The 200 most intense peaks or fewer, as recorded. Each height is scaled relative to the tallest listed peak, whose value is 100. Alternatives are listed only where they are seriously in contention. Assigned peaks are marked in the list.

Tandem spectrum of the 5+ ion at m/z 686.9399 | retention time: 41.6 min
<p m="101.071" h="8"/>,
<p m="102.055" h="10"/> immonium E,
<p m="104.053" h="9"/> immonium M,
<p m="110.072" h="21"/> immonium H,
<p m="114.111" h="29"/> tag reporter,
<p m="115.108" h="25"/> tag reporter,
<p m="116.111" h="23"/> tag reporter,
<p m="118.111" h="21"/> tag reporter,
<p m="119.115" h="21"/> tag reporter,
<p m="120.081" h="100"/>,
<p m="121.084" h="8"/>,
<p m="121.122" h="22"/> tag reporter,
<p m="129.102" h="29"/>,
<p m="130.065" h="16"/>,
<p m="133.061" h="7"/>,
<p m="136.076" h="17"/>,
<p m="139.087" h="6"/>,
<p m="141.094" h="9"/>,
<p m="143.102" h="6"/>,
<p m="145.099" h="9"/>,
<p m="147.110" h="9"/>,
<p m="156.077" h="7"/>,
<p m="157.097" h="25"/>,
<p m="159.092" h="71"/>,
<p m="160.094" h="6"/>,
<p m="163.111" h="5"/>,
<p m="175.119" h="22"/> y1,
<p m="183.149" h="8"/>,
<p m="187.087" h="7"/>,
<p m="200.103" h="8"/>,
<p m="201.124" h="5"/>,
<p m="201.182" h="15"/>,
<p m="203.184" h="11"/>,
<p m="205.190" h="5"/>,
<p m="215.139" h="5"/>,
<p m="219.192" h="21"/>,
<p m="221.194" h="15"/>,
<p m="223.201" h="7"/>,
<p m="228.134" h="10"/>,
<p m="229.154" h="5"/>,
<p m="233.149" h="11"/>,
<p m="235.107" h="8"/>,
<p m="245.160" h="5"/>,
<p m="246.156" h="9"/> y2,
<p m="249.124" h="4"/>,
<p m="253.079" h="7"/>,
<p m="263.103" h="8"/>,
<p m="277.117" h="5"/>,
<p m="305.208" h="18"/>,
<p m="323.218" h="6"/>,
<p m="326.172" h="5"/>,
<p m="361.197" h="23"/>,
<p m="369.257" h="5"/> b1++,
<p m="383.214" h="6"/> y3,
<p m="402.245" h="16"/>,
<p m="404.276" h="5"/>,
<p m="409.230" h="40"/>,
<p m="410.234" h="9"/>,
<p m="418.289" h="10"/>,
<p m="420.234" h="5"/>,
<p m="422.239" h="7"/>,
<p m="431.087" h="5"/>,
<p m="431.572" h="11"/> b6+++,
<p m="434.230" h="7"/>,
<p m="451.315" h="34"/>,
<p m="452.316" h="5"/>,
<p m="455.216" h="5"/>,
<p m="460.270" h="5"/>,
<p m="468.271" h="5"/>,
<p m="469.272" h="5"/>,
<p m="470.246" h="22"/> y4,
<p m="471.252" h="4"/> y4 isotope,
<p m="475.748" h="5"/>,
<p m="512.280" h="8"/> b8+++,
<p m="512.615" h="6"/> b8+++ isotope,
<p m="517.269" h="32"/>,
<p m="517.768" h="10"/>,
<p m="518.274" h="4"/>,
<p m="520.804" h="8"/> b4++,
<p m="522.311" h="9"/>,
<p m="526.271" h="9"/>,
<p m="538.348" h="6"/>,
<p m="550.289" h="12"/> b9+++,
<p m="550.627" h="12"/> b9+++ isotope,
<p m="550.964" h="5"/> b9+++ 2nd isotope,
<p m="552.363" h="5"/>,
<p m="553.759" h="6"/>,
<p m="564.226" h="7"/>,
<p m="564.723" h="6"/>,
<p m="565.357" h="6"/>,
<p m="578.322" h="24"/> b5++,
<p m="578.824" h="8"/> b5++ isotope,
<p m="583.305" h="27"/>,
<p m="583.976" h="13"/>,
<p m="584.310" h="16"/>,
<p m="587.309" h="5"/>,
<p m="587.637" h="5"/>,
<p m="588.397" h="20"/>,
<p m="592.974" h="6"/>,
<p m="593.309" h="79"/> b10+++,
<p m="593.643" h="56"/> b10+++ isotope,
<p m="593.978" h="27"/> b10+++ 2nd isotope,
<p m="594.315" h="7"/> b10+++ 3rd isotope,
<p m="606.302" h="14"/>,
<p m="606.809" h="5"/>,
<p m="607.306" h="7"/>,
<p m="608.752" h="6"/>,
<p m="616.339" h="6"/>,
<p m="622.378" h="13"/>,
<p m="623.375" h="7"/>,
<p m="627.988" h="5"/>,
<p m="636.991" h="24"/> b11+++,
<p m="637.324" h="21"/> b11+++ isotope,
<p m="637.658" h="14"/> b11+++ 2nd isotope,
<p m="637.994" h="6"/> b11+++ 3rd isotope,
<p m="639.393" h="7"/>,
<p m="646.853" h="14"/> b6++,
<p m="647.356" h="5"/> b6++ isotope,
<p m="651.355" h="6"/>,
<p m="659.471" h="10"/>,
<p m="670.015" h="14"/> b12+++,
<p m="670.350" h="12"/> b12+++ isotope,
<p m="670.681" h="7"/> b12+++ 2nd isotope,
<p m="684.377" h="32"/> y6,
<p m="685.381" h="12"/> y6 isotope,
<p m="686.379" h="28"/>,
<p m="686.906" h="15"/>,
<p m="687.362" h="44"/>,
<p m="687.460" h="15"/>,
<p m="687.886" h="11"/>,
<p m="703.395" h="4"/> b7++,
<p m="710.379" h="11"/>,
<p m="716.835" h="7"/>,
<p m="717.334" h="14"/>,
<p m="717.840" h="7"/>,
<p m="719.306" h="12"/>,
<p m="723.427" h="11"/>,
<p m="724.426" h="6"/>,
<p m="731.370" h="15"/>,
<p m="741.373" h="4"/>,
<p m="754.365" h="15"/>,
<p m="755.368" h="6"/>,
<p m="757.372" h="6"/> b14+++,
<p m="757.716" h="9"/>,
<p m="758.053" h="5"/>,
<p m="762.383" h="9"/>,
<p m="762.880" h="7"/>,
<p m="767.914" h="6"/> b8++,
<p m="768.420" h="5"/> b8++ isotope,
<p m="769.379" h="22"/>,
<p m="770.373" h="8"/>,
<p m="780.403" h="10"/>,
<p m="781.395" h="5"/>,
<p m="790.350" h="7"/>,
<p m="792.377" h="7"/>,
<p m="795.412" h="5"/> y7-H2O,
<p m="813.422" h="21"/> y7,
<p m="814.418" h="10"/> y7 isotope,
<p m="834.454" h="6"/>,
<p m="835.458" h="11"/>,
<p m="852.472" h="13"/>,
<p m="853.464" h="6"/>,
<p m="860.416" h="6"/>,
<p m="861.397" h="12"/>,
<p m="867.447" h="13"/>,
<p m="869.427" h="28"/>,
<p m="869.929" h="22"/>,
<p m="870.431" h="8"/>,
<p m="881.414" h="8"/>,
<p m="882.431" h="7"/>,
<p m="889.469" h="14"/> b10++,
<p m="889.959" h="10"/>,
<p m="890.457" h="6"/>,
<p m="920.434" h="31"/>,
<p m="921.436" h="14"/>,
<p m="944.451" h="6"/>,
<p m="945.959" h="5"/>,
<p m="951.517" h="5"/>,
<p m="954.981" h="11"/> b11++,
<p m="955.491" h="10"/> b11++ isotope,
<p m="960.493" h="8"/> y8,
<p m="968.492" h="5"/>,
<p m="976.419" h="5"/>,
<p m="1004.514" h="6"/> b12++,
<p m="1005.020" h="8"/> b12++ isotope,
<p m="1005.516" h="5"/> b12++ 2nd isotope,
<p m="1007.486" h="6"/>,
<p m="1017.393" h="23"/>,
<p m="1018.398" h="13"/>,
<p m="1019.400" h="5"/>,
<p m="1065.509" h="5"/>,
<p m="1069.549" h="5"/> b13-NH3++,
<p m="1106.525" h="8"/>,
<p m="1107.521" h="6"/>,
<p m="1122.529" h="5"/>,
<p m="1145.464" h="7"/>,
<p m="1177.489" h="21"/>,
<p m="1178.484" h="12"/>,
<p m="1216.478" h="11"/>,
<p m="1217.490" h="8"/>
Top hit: [+304.2054]-K[+304.2054]STDDHLENEMVFDSNFETLSHAR
Conf.: high
Modified residues: an iTRAQ 8-plex tag on the N-terminus and an iTRAQ 8-plex tag on K1
Mass error: -2.6 ppm
Bond coverage: 18 of 23
Precursor neutral mass: 3429.663 Da
Order not fixed by the main ion series: S2-D4, F13-D14, S15-N16, T19-L20
Looks chimeric with: [+304.2054]-YGGQFPSRPDNVDFEDVDGVAR (4+, m/z 686.83): 402.245 y4 | 517.269 y5 | 616.339 y6 | 710.379 b4 | 731.370 y7

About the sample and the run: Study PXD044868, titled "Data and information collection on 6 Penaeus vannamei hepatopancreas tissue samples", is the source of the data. The specimen is from Penaeus vannamei. Sample conditions: material: hepatopancreas; treatment: white spot syndrome virus infection; time: 12 h post infection. Protein cleavage by trypsin. Note that the instrument was Q Exactive HF.